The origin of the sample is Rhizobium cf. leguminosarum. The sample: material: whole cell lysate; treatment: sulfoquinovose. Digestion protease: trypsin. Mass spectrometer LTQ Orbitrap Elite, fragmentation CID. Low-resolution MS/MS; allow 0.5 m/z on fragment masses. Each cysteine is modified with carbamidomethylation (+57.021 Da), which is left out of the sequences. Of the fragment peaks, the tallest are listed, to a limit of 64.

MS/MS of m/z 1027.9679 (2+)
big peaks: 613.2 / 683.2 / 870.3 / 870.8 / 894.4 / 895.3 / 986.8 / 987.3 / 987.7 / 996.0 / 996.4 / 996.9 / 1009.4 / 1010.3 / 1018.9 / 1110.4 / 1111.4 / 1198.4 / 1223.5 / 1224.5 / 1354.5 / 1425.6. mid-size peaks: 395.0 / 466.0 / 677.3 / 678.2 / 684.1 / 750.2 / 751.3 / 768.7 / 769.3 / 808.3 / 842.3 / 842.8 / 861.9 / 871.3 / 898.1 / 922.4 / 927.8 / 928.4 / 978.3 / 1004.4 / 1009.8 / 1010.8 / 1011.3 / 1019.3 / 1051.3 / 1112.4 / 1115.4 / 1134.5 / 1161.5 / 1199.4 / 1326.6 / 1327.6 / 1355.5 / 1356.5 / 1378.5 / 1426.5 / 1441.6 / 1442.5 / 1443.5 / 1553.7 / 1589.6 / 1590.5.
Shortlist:
#1 SIDGEQAMLTDGSHFAGYR (0.99)
Modified residues: none | Chemical formula: C87H131N25O31S | Theoretical neutral mass: 2053.9164 Da | Mass error: +2.4 ppm | Explained intensity: 42% | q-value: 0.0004 | Residues the ladder does not order: S1-I2, G4-E5, G12-S13, G17-R19
Ion assignments: 395.0 y3+, 466.0 y4+, 613.2 y5+ or b6-NH3+, 683.2 b7-H2O+, 750.2 y6+, 751.3 y6+ 13C, 870.8 y16++, 894.4 y8+, 895.3 y8+ 13C, 927.8 y17++, 928.4 b9-NH3+, 1009.4 y9+, 1018.9 parent-H2O++, 1110.4 y10+, 1111.4 y10+ 13C, 1161.5 b11+, 1223.5 y11+, 1224.5 y11+ 13C, 1354.5 y12+, 1355.5 y12+ 13C, 1425.6 y13+, 1426.5 y13+ 13C, 1442.5 b14+, 1443.5 b14+ 13C, 1553.7 y14+, 1589.6 b15+, 1590.5 b15+ 13C